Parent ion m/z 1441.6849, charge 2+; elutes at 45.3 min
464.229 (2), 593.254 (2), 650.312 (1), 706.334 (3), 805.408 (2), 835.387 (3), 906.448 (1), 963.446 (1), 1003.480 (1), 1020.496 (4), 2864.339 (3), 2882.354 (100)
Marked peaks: 2882.354 (precursor), 1020.496 (b9), 835.387 (y6), 706.334 (b6), 805.408 (b7), 593.254 (b5), 464.229 (y3), 963.446 (y7), 1003.480 (b9-NH3), 650.312 (y4), 906.448 (b8)
Candidate peptides:
  SLNDYIVTNPGDGGAAQFVQGQWWMK | strong, 90%
Theoretical neutral mass: 2881.3494 Da
Intensity explained: 98%
From protein: TonB-dependent receptor (CCNA_00028, A0A0H3C5S7)
Taxon: Caulobacter vibrioides
Measured neutral mass: 2881.355 Da
Order not fixed by the main ion series: S1-Y5, P10-V19, G21-Q22, W24-K26

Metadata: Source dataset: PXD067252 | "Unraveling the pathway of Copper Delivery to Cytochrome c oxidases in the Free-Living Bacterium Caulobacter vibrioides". Taxon: Caulobacter vibrioides NA1000. Sample details: strain: NA1000; material: whole cells. The peptides result from digestion with trypsin. Run on timsTOF Pro.